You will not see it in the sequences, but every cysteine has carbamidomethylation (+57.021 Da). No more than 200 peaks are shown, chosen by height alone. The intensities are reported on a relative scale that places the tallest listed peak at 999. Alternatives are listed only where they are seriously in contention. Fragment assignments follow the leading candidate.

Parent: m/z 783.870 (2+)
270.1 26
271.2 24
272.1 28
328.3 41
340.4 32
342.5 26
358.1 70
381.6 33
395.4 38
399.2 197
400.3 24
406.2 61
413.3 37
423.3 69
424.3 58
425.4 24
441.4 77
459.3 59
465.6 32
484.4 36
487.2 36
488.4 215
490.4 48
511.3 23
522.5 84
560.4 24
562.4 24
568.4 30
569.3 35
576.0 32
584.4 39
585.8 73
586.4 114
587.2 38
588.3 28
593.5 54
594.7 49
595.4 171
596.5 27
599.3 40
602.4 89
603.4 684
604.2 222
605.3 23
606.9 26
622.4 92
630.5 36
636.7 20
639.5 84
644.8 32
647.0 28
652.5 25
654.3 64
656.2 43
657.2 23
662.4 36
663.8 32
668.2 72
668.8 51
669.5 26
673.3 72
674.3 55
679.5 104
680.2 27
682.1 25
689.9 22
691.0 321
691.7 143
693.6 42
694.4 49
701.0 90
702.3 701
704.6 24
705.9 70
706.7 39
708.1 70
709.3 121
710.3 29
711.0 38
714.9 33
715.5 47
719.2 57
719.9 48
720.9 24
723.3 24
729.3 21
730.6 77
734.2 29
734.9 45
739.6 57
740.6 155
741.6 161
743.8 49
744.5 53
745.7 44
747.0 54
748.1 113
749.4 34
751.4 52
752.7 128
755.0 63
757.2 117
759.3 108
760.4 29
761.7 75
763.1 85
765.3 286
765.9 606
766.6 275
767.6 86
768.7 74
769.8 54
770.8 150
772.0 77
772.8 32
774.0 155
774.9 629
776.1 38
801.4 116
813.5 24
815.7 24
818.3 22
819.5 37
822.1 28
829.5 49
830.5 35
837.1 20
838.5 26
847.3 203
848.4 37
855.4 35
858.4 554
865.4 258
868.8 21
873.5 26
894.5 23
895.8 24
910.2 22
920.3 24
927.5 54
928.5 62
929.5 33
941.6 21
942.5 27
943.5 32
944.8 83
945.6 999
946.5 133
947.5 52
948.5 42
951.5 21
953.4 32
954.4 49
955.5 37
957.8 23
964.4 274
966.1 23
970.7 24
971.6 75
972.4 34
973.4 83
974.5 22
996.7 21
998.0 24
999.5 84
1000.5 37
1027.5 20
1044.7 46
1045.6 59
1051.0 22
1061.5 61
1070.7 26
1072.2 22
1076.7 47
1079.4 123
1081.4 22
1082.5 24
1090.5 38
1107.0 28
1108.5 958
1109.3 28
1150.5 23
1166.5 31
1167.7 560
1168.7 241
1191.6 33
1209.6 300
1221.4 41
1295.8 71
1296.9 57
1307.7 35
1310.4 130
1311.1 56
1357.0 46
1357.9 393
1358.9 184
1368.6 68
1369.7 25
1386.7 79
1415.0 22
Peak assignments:
488.4  y3+
603.4  y4+
702.3  y5+
801.4  y6+
858.4  y7+
945.6  y8+
1108.5  y9+
1209.6  y10+
358.1  b4+
459.3  b5+
709.3  b7+
865.4  b9+
964.4  b10+
1079.4  b11+
927.5  y8-H2O+
928.5  y8-NH3+
1090.5  y9-H2O+
1191.6  y10-H2O+
847.3  b9-H2O+
1061.5  b11-H2O+
1368.6  b13-H2O+
774.9  precursor-H2O++
710.3  b7+ 13C
929.5  y8-NH3+ 13C
1109.3  y9+ 13C
1369.7  b13-H2O+ 13C
Putative IDs:
- AGQTTYSGVVDCFR(+6.02): very strong
Elemental formula: C60[13C]6H101N19O23S; Calculated mass: 1565.7240 Da; Matched intensity: 37%; From protein: Electrogenic aspartate/glutamate antiporter SLC25A12, mitochondrial (Slc25a12, Q8BH59); Organism: Mus musculus

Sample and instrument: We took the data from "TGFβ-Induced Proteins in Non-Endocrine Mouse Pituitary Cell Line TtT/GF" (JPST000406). Biological source: Mus musculus. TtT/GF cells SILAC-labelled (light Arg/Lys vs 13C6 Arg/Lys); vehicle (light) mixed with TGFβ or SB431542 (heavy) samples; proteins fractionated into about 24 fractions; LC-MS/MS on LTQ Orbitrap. Recorded for this sample: strain: TtT/GF; material: cultured cells; silac mix: vehicle (light) and TGFβ (heavy); fraction: fraction 13. Digestion enzyme: trypsin. MS used: LTQ Orbitrap. Expect fragment mass errors of up to 0.5 m/z.